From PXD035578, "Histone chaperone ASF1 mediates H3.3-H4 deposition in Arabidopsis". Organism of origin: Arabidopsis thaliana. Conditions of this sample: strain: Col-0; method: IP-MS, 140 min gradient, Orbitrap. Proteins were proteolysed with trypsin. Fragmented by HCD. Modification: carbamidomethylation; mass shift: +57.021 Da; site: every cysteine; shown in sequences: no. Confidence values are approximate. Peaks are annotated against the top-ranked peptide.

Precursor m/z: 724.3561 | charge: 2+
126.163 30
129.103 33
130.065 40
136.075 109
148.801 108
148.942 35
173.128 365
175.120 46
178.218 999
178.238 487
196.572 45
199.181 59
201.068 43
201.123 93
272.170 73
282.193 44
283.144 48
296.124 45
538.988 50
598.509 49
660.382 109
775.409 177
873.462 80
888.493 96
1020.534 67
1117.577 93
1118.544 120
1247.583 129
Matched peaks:
175.120  y1
272.170  y2
660.382  y5
775.409  y6
888.493  y7
1118.544  y9
1247.583  y10
201.123  b2
173.128  a2
Assignment: SIEDDLDLQFPR [99%]
Modifications: none
Formula: C63H98N16O23
Calculated monoisotopic mass: 1446.6991 Da
Matched intensity: 33%
Bond coverage: 7 of 11
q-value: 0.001
Measured neutral mass: 1446.698 Da